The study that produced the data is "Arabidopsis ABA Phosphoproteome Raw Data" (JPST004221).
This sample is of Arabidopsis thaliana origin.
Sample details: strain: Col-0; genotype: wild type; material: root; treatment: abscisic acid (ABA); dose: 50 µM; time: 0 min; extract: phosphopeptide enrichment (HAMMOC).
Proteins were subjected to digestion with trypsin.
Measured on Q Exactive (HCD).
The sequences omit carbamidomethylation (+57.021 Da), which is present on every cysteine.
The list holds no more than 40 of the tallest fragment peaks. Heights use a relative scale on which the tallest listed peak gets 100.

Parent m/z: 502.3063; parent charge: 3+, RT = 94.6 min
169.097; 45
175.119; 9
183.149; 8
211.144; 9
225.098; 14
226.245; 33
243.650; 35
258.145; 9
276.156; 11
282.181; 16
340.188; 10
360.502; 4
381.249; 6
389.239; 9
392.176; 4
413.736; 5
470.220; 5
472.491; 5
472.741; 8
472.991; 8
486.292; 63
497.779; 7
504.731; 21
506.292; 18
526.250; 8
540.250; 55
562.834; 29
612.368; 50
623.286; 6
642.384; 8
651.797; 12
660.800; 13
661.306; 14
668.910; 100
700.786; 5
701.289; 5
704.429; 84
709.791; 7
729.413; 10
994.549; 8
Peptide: PALVIPLREPIMR, probability 0.99
Mods: none
Share of listed intensity explained: 51%
Neutral mass: 1503.897 Da
Termini: one end was not made by the enzyme
Order taken from the database: P6-M12
Peak annotations: y1 = 175.119; y8++ = 506.292; y9++ = 562.834; y10++ = 612.368; y11++ = 668.910; y12++ = 704.429; b2 = 169.097; b3 = 282.181; b4 = 381.249; y8-NH3 = 994.549; y8-NH3++ = 497.779; int(IP-CO) = 183.149; int(IP) = 211.144; int(EPI) = 340.188